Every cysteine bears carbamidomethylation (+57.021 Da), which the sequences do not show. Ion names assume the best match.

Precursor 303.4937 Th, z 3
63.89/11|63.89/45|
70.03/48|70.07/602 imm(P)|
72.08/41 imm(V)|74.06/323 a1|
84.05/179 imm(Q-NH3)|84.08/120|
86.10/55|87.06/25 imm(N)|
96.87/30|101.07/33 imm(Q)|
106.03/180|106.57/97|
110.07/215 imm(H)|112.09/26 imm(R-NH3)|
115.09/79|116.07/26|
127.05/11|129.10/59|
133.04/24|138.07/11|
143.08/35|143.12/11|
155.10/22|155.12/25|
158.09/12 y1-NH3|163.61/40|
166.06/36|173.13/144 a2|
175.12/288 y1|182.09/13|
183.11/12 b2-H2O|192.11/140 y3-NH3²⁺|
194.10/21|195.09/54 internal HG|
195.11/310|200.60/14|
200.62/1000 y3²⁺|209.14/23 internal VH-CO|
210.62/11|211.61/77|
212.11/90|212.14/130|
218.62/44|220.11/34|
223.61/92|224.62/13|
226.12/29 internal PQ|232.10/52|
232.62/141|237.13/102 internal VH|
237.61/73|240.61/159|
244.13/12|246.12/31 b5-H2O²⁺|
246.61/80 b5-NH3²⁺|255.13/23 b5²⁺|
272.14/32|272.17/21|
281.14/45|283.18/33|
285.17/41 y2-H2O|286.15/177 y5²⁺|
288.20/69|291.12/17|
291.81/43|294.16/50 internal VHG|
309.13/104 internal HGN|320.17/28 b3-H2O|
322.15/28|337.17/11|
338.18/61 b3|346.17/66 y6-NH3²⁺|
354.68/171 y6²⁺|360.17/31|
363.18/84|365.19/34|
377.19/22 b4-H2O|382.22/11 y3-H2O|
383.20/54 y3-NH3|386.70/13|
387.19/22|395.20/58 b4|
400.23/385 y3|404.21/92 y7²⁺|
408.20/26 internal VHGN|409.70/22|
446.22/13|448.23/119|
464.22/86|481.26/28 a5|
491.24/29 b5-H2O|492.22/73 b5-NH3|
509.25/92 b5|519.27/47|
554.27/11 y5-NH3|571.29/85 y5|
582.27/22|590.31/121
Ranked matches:
  TVHGNPQR - 90%
PTMs: none | Calculated monoisotopic mass: 907.4624 Da | Bond coverage: 6 of 7 | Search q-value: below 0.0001

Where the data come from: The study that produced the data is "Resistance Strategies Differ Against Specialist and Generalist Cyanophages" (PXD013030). The sample: organism: Synechococcus; treatment: cyanophage infection. Proteolysis was carried out with trypsin. Peptides were fragmented with HCD and the spectra were recorded on Q Exactive.